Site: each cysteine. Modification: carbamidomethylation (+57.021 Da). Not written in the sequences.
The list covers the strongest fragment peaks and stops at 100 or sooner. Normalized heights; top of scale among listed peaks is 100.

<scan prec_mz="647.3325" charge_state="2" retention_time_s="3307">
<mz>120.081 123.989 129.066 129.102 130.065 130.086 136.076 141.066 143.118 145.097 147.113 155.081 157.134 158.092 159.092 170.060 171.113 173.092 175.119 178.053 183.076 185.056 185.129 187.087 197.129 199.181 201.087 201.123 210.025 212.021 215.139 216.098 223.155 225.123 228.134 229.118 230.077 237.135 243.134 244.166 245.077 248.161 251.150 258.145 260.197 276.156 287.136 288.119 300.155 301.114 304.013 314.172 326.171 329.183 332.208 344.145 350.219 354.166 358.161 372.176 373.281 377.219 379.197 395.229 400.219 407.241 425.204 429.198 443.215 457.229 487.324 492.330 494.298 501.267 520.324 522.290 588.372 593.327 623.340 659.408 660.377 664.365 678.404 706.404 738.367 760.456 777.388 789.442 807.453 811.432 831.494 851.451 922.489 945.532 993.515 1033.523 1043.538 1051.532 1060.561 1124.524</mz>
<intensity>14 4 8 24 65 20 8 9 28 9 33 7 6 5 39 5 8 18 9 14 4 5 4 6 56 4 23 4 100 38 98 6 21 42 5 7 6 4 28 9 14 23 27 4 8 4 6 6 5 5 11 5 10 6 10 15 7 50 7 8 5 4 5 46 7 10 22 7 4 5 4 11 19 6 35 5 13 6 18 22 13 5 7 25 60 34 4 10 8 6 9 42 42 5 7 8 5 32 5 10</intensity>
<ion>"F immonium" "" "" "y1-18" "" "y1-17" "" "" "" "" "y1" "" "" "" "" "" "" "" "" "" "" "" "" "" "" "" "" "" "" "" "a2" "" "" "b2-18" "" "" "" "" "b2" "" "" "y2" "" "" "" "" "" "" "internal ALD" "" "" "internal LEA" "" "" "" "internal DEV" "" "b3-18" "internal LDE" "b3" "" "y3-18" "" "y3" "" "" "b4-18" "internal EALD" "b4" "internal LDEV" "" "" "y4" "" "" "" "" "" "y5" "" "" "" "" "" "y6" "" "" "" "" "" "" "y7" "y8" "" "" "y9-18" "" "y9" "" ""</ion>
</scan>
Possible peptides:
1. ELEALDEVFTK (0.99)
Mass error: +0.3 ppm
Intensity explained: 42%
Backbone bonds with an ion: 9 of 10
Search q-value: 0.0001
Protein: Neudesin (NENF, Q9UMX5)
Stretches of unproven order: E1-L2
Probable second peptide in the scan: HLVGLWTADNATATNLLK [z=3] - b2 at 251.150, y2 at 260.197, b3 at 350.219, y3 at 373.281, b4 at 407.241, y4 at 487.324, b5 at 520.324, y5 at 588.372, y6 at 659.408, b6 at 706.404, y7 at 760.456, b7 at 807.453, y8 at 831.494, y9 at 945.532, b9 at 993.515, y10 at 1060.561

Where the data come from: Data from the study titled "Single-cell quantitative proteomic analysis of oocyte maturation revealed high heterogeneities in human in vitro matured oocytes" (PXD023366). The sample is from Homo sapiens. Single oocytes lysed in RapiGest, reduced with DTT, alkylated with iodoacetamide, digested with trypsin, desalted on StageTips; label-free LC-MS/MS on a Q Exactive HF. The sample: material: oocyte (single cell); time: germinal vesicle stage; treatment: none (immature). Protein cleavage by trypsin. Spectra from Q Exactive HF, fragmentation method HCD.